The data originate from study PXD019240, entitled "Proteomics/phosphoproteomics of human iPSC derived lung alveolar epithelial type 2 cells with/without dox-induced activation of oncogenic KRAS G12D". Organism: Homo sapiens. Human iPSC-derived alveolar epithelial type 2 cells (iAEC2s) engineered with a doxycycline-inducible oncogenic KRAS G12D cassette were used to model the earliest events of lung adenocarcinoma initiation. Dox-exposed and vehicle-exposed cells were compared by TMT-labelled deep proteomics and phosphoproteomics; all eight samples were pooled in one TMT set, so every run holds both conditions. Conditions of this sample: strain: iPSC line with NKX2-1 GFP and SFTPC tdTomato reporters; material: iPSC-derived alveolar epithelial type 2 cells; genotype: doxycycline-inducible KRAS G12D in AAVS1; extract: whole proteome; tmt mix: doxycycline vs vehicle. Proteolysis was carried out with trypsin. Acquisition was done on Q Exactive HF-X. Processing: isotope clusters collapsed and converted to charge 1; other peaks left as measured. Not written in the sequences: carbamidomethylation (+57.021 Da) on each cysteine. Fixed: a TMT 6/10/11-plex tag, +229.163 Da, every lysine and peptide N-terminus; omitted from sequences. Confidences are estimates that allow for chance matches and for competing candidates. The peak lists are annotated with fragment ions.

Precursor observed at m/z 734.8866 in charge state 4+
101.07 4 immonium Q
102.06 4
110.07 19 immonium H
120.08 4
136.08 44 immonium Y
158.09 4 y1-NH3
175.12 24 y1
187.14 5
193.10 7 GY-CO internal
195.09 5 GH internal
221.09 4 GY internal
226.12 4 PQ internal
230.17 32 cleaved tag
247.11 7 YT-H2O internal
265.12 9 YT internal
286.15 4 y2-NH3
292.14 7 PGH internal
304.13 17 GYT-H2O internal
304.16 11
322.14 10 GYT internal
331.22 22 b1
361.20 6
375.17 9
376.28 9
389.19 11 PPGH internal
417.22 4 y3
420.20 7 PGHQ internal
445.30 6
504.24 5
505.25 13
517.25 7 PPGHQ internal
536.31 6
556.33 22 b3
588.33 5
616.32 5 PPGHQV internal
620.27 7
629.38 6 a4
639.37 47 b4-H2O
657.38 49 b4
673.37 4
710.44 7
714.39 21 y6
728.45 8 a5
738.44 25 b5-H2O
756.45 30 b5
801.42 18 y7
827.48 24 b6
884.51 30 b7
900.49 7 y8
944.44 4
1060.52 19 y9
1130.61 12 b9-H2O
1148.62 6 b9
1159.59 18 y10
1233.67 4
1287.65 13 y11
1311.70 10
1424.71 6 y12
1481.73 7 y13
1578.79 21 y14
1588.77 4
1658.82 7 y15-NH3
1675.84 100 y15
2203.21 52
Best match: TPQTVAGYTIPPGHQVCVSPTVNQR 0.99
Mods: only the fixed ones
Formula: C125[13C]4H207N36[15N]O39S
Precursor error: -0.1 ppm
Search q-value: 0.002
Taxon: Homo sapiens
Order taken from the database: P2-Q3, Y8-T9, P20-V22, N23-Q24